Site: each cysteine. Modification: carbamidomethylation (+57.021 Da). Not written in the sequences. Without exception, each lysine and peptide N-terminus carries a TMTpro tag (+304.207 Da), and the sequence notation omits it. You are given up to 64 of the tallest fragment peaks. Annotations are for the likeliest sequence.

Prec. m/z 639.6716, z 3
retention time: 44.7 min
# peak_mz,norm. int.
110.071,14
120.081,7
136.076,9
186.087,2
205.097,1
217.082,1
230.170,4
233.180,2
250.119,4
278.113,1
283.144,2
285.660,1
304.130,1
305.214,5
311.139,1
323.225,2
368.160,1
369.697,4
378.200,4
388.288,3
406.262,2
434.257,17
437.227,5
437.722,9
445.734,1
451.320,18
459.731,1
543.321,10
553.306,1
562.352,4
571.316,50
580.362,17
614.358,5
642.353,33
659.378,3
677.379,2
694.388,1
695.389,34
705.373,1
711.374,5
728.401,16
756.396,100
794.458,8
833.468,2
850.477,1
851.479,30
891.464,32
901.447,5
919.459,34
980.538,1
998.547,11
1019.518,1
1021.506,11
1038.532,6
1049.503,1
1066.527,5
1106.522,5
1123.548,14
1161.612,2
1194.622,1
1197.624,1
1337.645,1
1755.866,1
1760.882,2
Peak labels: immonium H at 110.071 | immonium F at 120.081 | immonium Y at 136.076 | int AN at 186.087 | int FG at 205.097 | int NY-CO at 250.119 | int NY at 278.113 | int YF-CO at 283.144 | whole tag at 305.214 | int YF at 311.139 | int YFG at 368.160 | b4-H2O²⁺ at 369.697 | a1 at 406.262 | b1 at 434.257 | y1 at 451.320 | a2 at 543.321 | b2-H2O at 553.306 | y2-H2O at 562.352 | b2 at 571.316 | y2 at 580.362 | a3 at 614.358 | b3 at 642.353 | y3-H2O at 677.379 | y3 at 695.389 | a4 at 728.401 | b4 at 756.396 | y4 at 794.458 | y5-H2O at 833.468 | y5 at 851.479 | a5 at 891.464 | b5-H2O at 901.447 | b5 at 919.459 | y6-H2O at 980.538 | y6 at 998.547 | a6 at 1038.532 | b6-NH3 at 1049.503 | b6 at 1066.527 | b7-NH3 at 1106.522 | b7 at 1123.548 | y7 at 1161.612 | b9 at 1337.645
Proposed sequence: EHANYFGVDEK - confident
Mods: only the fixed ones | Molecular formula: C74[13C]14H131N17[15N]4O26 | Calculated mass: 1915.9925 Da | Explained intensity: 89% | Cleavages seen: 10 of 10 | Source protein: Signal-induced proliferation-associated 1 like 3 (Sipa1l3, F1LYG2) | Residues: 506-516

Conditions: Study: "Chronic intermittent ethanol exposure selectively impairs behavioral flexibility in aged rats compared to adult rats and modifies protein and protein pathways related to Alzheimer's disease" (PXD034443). Taxon: Rattus norvegicus. The sample: material: hippocampus; time: young adult (8 weeks old at start); tmt mix: ethanol gavage and water gavage rats; fraction: 20. Enzyme: trypsin. MS/MS acquired on Q Exactive HF.